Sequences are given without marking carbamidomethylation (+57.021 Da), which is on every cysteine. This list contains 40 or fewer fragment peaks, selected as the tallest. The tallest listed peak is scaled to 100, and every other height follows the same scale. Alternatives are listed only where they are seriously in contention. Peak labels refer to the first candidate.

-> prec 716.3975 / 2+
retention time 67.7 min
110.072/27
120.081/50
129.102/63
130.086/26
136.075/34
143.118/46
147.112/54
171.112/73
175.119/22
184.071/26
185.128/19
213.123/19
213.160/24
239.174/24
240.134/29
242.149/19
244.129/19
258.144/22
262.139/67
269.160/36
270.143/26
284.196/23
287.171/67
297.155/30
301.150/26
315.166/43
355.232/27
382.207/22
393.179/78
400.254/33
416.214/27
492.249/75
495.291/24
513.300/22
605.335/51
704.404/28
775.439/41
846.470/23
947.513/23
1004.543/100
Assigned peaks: 147.112 y1 +K, 262.139 y2 +D, 393.179 y3 +M, 492.249 y4 +V, 605.335 y5 +I, 704.404 y6 +V, 775.439 y7 +A, 846.470 y8 +A, 947.513 y9 +T, 1004.543 y10 +G, 171.112 b2 +LG, 258.144 b3 +S, 315.166 b4 +G, 129.102 y1-18, 130.086 y1-17, 244.129 y2-18, 240.134 b3-18, 297.155 b4-18, 143.118 a2, 287.171 a4, 213.160 VI internal, 242.149 AAV internal, 284.196 AVI internal, 301.150 GTAA internal, 355.232 AAVI internal
Peptide matches:
1) LGSGLGTAAVIVMDK - 99%
Modified residues: none; Calculated monoisotopic mass: 1430.7803 Da; Precursor mass error: +0.1 ppm; Explained intensity: 72%; Cleavages seen: 13 of 14

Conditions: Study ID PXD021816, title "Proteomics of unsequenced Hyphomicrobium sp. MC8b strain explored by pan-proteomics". Sample source (organism): Hyphomicrobium sp. MC8b. Conditions of this sample: strain: MC8b; material: cells; medium: mineral minimal medium; time: exponential phase; genome: PRJEB40967. Protease used: trypsin. Tandem mass spectra were obtained on Q Exactive HF.